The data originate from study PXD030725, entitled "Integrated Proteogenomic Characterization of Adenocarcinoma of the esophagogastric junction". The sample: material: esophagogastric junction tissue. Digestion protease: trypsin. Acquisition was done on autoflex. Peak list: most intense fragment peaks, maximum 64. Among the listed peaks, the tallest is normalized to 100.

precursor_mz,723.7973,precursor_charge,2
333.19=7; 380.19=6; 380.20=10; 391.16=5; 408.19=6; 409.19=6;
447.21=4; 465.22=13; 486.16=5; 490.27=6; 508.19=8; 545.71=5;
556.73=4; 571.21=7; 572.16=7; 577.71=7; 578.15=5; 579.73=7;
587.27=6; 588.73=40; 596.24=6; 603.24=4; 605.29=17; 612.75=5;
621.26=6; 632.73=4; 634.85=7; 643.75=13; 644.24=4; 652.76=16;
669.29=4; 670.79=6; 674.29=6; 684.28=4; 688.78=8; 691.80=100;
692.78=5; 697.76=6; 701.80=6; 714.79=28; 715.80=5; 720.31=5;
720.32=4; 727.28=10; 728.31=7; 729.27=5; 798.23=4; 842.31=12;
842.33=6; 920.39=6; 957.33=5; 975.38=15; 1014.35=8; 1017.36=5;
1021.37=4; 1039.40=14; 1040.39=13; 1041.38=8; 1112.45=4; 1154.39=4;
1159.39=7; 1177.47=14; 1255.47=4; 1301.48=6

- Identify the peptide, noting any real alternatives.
  AAQHGM(ox)DDDGTGQK - 99%

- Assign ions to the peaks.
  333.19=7 none; 380.19=6 none; 380.20=10 a4; 391.16=5 none; 408.19=6 b4; 409.19=6 none;
447.21=4 b5-H2O; 465.22=13 b5; 486.16=5 none; 490.27=6 y5; 508.19=8 none; 545.71=5 none;
556.73=4 y11-CH4SO 2+; 571.21=7 none; 572.16=7 none; 577.71=7 b12-H2O 2+; 578.15=5 none; 579.73=7 y11-H2O 2+;
587.27=6 y6-H2O; 588.73=40 y11 2+; 596.24=6 none; 603.24=4 none; 605.29=17 y6; 612.75=5 none;
621.26=6 none; 632.73=4 none; 634.85=7 none; 643.75=13 y12-H2O 2+; 644.24=4 y12-NH3 2+; 652.76=16 y12 2+;
669.29=4 none; 670.79=6 none; 674.29=6 none; 684.28=4 none; 688.78=8 none; 691.80=100 parent-CH4SO 2+;
692.78=5 none; 697.76=6 none; 701.80=6 none; 714.79=28 parent-H2O 2+; 715.80=5 none; 720.31=5 none;
720.32=4 y7; 727.28=10 b7; 728.31=7 none; 729.27=5 none; 798.23=4 none; 842.31=12 b8;
842.33=6 none; 920.39=6 none; 957.33=5 b9; 975.38=15 none; 1014.35=8 b10; 1017.36=5 none;
1021.37=4 none; 1039.40=14 y10; 1040.39=13 none; 1041.38=8 none; 1112.45=4 y11-CH4SO; 1154.39=4 none;
1159.39=7 none; 1177.47=14 none; 1255.47=4 none; 1301.48=6 none

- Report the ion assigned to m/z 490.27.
  You are looking at y5 at m/z 490.27, which corresponds to the last 5 residues (GTGQK), charge 1+.